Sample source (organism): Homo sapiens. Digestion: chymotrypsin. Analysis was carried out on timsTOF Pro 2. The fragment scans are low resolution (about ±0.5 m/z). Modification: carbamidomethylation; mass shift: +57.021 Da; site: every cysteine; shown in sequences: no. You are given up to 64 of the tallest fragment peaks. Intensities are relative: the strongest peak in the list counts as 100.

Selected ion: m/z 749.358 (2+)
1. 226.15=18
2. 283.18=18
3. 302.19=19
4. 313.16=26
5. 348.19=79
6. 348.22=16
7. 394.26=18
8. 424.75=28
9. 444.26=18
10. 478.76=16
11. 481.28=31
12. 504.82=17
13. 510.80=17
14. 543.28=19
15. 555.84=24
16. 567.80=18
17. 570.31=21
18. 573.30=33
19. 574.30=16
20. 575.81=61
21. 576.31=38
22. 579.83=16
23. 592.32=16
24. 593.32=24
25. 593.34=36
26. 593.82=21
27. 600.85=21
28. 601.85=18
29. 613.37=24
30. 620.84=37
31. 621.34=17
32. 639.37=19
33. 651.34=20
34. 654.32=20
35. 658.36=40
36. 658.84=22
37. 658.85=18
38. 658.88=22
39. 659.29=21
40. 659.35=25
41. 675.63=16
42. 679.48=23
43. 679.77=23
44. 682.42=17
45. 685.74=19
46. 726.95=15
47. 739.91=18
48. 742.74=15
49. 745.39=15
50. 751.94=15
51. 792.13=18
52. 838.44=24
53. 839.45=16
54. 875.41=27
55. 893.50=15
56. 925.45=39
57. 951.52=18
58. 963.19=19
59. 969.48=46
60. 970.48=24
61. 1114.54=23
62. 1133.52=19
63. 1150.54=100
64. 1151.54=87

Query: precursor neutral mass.
1496.701 Da, where the mass equals 2 times (m/z − 1.00728).

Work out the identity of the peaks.
313.16 = y2 +MY, 925.45 = y8, 1150.54 = y10 +PQ, 575.81 = y10^2, 348.19 = b3 +M(ox)SL, 573.30 = b5 +PQ, 1114.54 = b10, 1133.52 = y10-NH3, 613.37 = b6-NH3, 969.48 = b9-NH3, 593.32 = y5-H2O or b11^2, 574.30 = b5 M+1, 970.48 = b9-NH3 M+1, 1151.54 = y10 M+1

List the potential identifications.
M(ox)SLPQGEKVQAMY
Probability correct: 99%

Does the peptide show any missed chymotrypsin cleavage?
None present.

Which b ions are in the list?
b3, b5 and b10.